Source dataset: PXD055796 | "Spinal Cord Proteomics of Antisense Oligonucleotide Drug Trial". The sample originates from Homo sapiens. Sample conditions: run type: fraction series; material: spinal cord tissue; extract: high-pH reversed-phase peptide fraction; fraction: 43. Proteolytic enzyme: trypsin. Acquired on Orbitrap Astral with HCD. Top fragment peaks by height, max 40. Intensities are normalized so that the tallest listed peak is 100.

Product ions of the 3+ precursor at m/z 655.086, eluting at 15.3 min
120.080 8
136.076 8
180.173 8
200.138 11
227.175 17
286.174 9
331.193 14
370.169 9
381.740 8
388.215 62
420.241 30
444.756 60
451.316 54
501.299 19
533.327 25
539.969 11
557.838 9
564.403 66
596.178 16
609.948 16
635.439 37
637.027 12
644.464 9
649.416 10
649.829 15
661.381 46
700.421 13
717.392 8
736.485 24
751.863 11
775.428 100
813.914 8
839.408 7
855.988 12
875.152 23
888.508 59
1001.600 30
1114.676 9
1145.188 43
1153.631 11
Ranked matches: {"(+304.21)-N(+0.98)LQNLLILTAIK(+304.21)": 0.99}
Modified residues: a TMTpro tag on the N-terminus, deamidation on N1 and a TMTpro tag on K12
Calculated mass: 1962.2374 Da
Intensity explained: 54%
Precursor neutral mass: 1962.236 Da
Residues the ladder does not order: none
Marked peaks:
| m/z | ion |
|---|---|
| 227.175 | internal LL |
| 286.174 | internal LTA |
| 420.241 | b1 |
| 451.316 | y1 |
| 533.327 | b2 |
| 564.403 | y2 |
| 635.439 | y3 |
| 649.416 | precursor-NH3+++ |
| 661.381 | b3 |
| 736.485 | y4 |
| 775.428 | b4 |
| 888.508 | b5 |
| 1001.600 | b6 |
| 1114.676 | b7 |